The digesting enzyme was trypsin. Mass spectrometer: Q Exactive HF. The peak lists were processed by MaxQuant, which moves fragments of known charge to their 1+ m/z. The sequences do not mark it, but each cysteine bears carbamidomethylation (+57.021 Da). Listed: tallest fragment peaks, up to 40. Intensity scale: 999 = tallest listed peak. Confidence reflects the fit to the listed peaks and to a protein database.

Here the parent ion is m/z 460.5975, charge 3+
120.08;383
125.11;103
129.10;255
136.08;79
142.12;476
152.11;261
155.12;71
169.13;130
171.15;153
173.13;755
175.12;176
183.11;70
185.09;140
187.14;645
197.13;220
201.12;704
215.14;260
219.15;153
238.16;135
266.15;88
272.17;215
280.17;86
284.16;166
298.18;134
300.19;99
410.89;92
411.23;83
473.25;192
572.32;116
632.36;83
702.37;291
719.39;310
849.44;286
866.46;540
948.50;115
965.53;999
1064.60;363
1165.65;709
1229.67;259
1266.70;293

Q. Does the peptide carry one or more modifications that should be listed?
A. Nope.

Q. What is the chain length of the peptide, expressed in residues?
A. 12 residues.

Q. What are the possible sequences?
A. LTTVVFSGFRPR [very strong, 99%]

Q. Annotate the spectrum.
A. 120.08 is F immonium; 173.13 is TV-CO internal; 175.12 is y1; 183.11 is TV-H2O internal; 187.14 is a2; 197.13 is b2-H2O; 201.12 is TV internal; 215.14 is b2; 272.17 is y2; 298.18 is b3-H2O; 300.19 is TVV internal; 632.36 is y5; 702.37 is y6-NH3; 719.39 is y6; 849.44 is y7-NH3; 866.46 is y7; 948.50 is y8-NH3; 965.53 is y8; 1064.60 is y9; 1165.65 is y10; 1266.70 is y11